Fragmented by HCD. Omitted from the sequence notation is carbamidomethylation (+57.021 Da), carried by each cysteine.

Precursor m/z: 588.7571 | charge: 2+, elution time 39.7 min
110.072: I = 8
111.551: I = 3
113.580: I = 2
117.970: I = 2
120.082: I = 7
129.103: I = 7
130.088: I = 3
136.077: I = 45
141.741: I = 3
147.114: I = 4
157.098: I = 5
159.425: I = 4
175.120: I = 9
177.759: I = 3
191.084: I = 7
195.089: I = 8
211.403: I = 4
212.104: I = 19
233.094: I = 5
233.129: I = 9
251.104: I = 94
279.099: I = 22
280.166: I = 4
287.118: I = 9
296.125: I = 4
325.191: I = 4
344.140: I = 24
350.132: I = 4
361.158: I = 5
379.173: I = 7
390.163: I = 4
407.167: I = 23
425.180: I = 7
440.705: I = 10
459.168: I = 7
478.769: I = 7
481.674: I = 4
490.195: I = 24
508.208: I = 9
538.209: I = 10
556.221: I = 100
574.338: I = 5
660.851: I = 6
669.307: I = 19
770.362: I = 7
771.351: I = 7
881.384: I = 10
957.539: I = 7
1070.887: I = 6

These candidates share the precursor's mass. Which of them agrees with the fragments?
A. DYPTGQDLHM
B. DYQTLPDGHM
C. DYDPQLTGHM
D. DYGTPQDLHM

The answer is B.

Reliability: very strong, 99%
Assigned peaks: 110.072 (imm H), 136.077 (imm Y), 195.089 (internal-GH), 251.104 (a2), 279.099 (b2), 287.118 (y2), 344.140 (y3), 407.167 (internal-PDGH), 440.705 (y8-H2O^2+), 459.168 (y4), 490.195 (b4-H2O), 508.208 (b4), 538.209 (y5-H2O), 556.221 (y5), 669.307 (y6), 770.362 (y7), 881.384 (y8-NH3)